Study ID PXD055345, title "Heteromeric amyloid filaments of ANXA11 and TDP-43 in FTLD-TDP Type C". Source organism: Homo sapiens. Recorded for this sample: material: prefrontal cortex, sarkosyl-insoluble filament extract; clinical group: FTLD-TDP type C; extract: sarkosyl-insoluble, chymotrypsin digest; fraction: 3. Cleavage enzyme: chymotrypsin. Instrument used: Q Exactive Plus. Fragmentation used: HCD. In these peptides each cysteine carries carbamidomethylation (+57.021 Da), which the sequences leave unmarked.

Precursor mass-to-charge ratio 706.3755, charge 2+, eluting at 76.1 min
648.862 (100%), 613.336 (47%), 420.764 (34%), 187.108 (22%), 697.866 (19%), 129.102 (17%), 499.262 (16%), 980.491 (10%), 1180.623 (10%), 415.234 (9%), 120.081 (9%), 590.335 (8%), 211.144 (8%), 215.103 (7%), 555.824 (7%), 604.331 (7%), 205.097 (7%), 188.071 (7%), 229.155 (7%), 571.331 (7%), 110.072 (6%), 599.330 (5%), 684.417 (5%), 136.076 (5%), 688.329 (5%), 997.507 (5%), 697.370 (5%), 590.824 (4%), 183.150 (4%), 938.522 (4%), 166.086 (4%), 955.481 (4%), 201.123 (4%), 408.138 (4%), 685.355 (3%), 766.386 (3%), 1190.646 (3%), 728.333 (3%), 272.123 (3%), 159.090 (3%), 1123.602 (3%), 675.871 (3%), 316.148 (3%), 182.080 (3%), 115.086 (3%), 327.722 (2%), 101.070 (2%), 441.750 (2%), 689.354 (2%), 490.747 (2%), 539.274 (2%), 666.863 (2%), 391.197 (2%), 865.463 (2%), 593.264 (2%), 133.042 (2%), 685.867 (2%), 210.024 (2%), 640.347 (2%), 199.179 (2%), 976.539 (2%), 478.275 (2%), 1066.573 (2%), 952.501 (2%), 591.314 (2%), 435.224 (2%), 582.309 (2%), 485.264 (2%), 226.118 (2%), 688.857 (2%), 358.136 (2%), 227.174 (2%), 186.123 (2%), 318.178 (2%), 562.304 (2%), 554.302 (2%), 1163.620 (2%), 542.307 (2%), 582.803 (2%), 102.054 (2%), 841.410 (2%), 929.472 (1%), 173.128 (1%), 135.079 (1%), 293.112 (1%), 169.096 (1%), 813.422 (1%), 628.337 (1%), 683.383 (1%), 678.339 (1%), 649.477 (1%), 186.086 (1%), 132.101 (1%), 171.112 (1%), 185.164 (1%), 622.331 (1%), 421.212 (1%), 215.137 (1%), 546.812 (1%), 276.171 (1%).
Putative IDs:
* DVGGQDRIRPLW [99%]
Mods: none
Monoisotopic mass: 1410.7368 Da
Precursor mass error: -0.2 ppm
Bond coverage: 11 of 11
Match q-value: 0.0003
Organism: Homo sapiens
Precursor neutral mass: 1410.736 Da
Matched peaks: 101.070 = immonium Q; 159.090 = immonium W; 183.150 = int. PL-CO; 186.086 = int. GQ; 187.108 = a2; 205.097 = y1; 211.144 = int. PL; 215.103 = b2; 272.123 = b3; 318.178 = y2; 358.136 = int. GGQD; 415.234 = y3; 420.764 = y6 2+; 421.212 = b8 2+; 478.275 = y7 2+; 490.747 = b9-NH3 2+; 499.262 = b9 2+; 539.274 = b10-NH3 2+; 542.307 = y8 2+; 554.302 = y4-NH3; 562.304 = y9-NH3 2+; 571.331 = y4; 599.330 = y10 2+; 604.331 = b11 2+; 640.347 = y11-NH3 2+; 648.862 = y11 2+; 684.417 = y5; 697.370 = precursor-H2O 2+; 697.866 = precursor-NH3 2+; 728.333 = b7; 813.422 = a8; 841.410 = b8; 938.522 = y7-NH3; 980.491 = b9-NH3; 1066.573 = y8-NH3; 1123.602 = y9-NH3; 1180.623 = y10-NH3